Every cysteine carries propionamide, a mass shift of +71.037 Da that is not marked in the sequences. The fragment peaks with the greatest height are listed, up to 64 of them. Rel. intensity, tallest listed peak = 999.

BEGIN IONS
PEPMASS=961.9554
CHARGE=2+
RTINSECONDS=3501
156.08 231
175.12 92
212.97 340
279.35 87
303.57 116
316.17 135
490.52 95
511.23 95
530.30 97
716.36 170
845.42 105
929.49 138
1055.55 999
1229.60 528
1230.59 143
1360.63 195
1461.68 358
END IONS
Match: FSVQTMCPIEGEGNIAR (0.99)
PTMs: only the fixed ones; Chemical formula: C81H131N23O27S2; Matched intensity: 68%; Bond coverage: 8 of 16; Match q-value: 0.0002; Protein: Aminoacyl tRNA synthase complex-interacting multifunctional protein 2 (AIMP2, Q0II26); Position in protein: 199-215; Measured neutral mass: 1921.896 Da
Peak assignments: 175.12 is y1 | 316.17 is b3-H2O | 530.30 is y5 | 716.36 is y7 | 845.42 is y8 | 1055.55 is y10 | 1229.60 is y11 | 1360.63 is y12 | 1461.68 is y13

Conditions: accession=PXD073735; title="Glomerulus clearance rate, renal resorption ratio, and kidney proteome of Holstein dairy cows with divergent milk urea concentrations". The sample was taken from Bos taurus. The study asks why Holstein dairy cows with high milk urea concentrations have lower renal clearance of urea, uric acid and creatinine. It compares renal clearance and the kidney cortex and medulla proteome of 9 high-milk-urea cows with 9 low-milk-urea cows kept on the same diet. Experimental condition: strain: German Holstein; material: kidney cortex and medulla; medium: total mixed ration, 15% crude protein. Enzyme: trypsin. Run on Q Exactive HF.